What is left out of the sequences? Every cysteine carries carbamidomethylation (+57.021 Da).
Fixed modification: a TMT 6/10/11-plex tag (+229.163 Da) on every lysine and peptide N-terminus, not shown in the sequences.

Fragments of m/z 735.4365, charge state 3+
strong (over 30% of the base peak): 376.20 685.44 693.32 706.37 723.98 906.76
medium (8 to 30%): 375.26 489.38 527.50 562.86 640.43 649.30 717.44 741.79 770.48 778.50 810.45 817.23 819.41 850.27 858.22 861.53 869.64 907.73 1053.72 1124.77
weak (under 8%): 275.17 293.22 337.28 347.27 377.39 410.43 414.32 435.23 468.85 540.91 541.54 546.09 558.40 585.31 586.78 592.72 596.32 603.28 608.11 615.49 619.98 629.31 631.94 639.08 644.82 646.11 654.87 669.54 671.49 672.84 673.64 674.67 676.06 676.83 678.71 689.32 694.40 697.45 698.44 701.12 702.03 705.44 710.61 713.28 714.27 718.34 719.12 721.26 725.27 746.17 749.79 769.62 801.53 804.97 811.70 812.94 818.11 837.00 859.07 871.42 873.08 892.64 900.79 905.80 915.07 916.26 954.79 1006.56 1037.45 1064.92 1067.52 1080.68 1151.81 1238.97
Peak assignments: 376.20 [y1 +K]; 489.38 [y2 +I]; 649.30 [y3 +C]; 706.37 [y4 +G]; 819.41 [y5 +L]; 1080.68 [y7 +NM[+15.9949]]; 414.32 [b2 +LA]; 640.43 [b4 +LL]; 697.45 [b5 +G]; 810.45 [b6 +I]; 1053.72 [b9 +SGV]; 1124.77 [b10 +A]; 562.86 [b10 2+]; 693.32 [b12 2+ +NM[+15.9949]]; 778.50 [b14 2+ +LG]; 858.22 [b15 2+ +C]; 869.64 [a7]; 527.50 [b9 2+ or b3]; 377.39 [y1 13C]; 698.44 [b5 13C]
Peptide: LALLGISGVANM[+15.9949]LGCIK (secure)
Modified residues: oxidation on M12
Calculated monoisotopic mass: 2203.2838 Da
Error: +1.7 ppm
Intensity explained: 37%
From protein: Trehalase (PAPYR_6111, A0ABQ8UFV5)
Residues: 922-938
Neutral mass: 2203.288 Da
Order not shown by the fragments: L1-A2, S7-V9, N11-M12

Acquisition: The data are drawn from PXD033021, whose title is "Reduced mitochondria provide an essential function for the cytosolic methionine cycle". The sample was taken from Paratrimastix pyriformis. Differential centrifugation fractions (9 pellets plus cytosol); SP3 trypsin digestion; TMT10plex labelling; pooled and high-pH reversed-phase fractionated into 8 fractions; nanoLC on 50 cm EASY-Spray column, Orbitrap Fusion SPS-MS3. Recorded for this sample: material: cells; tmt channels: differential centrifugation subcellular fractions (LOPIT). Protease used: trypsin. Spectra were recorded on Orbitrap Fusion using CID fragmentation. Fragment tolerance: 0.5 m/z.